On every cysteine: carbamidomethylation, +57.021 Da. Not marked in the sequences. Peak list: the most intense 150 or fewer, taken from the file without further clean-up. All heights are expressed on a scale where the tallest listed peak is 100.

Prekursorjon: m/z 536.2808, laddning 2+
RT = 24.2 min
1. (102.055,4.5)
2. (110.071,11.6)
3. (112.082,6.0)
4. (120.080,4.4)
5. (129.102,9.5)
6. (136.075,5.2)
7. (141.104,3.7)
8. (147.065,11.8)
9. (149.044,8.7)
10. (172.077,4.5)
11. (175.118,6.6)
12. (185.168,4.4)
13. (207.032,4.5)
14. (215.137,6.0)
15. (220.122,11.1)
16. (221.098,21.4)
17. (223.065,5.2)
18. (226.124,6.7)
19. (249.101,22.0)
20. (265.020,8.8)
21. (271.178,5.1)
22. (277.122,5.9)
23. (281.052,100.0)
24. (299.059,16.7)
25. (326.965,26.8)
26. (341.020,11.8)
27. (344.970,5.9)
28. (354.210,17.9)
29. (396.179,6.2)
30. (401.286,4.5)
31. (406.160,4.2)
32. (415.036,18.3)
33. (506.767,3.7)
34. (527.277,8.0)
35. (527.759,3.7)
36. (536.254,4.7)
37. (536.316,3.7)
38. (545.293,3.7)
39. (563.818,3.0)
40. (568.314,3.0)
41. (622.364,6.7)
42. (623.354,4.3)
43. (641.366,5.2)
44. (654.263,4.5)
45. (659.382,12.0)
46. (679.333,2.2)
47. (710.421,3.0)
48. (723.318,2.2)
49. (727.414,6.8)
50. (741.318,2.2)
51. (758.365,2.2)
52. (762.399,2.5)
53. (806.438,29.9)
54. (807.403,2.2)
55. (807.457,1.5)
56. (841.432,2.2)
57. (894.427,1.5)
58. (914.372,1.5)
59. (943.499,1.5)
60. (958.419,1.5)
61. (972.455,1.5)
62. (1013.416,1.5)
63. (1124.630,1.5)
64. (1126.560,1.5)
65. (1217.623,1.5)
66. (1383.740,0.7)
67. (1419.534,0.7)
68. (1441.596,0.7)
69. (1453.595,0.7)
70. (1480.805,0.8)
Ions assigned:
175.118 → y1
401.286 → y3
806.438 → y6
943.499 → y7
271.178 → y2-NH3
641.366 → y5-H2O
527.277 → precursor-H2O^2
406.160 → int FEE
102.055 → immonium E
110.071 → immonium H
120.080 → immonium F
Proposed peptide: QHFEEILR - high
Molecular formula: C48H74N14O14; Calculated mass: 1070.5509 Da; Error: -3.6 ppm; Share of listed intensity explained: 16%

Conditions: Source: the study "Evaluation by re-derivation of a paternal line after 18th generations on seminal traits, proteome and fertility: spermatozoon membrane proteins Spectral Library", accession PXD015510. Biological source: Oryctolagus cuniculus cuniculus. Conditions of this sample: strain: paternal line R; material: spermatozoa. Proteolysis was carried out with trypsin. Spectra from TripleTOF 5600.